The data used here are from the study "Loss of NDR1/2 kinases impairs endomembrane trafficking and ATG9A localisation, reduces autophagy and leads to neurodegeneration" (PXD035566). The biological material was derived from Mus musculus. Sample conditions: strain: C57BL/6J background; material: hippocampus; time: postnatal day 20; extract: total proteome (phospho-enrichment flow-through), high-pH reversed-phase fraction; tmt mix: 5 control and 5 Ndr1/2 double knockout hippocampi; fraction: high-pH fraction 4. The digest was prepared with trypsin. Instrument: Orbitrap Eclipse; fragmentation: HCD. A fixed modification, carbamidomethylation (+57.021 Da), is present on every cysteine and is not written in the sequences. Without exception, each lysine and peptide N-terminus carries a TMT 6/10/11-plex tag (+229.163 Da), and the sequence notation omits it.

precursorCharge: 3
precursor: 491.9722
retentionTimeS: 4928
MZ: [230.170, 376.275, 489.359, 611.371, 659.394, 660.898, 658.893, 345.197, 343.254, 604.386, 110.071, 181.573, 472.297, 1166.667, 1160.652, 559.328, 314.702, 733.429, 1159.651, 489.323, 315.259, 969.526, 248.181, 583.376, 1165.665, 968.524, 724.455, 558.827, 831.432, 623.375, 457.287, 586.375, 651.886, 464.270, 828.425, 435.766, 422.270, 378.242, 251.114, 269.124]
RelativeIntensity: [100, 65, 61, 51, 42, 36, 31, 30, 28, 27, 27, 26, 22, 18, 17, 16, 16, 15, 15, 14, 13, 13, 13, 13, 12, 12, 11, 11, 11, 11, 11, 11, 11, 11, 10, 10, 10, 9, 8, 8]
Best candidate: LERLEDLK (high)
PTMs: only the fixed ones
Error: -1.4 ppm
Backbone bonds with an ion: 7 of 7
Measured neutral mass: 1472.895 Da
Annotated peaks:
mz,ion
230.170,cleaved tag
314.702,b3++
315.259,a1+
343.254,b1+
376.275,y1+
435.766,b5++
472.297,b2+
489.359,y2+
586.375,y3-H2O+
604.386,y3+
611.371,b3-NH3+
724.455,b4-NH3+
733.429,y4+
968.524,b6-NH3+
969.526,b6-NH3+ isotope